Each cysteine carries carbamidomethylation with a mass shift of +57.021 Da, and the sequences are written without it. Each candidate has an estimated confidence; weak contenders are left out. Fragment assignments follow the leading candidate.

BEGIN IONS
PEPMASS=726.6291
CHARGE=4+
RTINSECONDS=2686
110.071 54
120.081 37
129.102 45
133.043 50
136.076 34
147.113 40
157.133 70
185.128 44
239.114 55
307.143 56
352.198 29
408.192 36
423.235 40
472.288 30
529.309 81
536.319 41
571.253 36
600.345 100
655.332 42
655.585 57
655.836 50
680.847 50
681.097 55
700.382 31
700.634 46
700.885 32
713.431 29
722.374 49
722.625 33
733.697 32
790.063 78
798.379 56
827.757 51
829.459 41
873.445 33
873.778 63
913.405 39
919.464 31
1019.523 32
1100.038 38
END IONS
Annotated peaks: y21+++ = 790.06 | a2 = 157.13 | y23+++ iso1 = 873.78 | y23++++ iso1 = 655.59 | y2 = 307.14 | y7 = 798.38 | internal TH = 239.11 | Imm-H = 110.07 | y22+++ = 827.76 | y23++++ iso2 = 655.84 | Imm-C(cam) = 133.04 | parent-NH3++++ = 722.37 | y1-H2O = 129.10 | b2 = 185.13 | y23++++ = 655.33 | b5 = 536.32 | y1 = 147.11 | b4 = 423.24 | y8 = 913.41 | Imm-F = 120.08 | y3 = 408.19 | y4 = 571.25 | Imm-Y = 136.08 | parent-NH3++++ iso1 = 722.63 | y23+++ = 873.45 | y18++ = 1019.52 | y16++ = 919.46 | internal LTH = 352.20
Matches:
#1 ALTHLGICSLEIRKPGPFDGGIYTCK [0.90]
Share of listed intensity explained: 69%
Backbone bonds with an ion: 12 of 25
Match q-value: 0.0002
Protein: Myosin-binding protein H-like (MYBPHL, A2RUH7)
Position in protein: 309-334
Another precursor seems to contribute: EHINLGCDM(ox)DFDIAGPSIR [z=3] - y4 = 472.29 | y5 = 529.31 | y6 = 600.35 | y7 = 713.43

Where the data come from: Organism of origin: Homo sapiens. Experimental condition: material: right atrium biopsy; clinical group: mitral valve regurgitation; fraction: 6. The proteins were cleaved with trypsin. Spectra were recorded on Q Exactive using HCD fragmentation.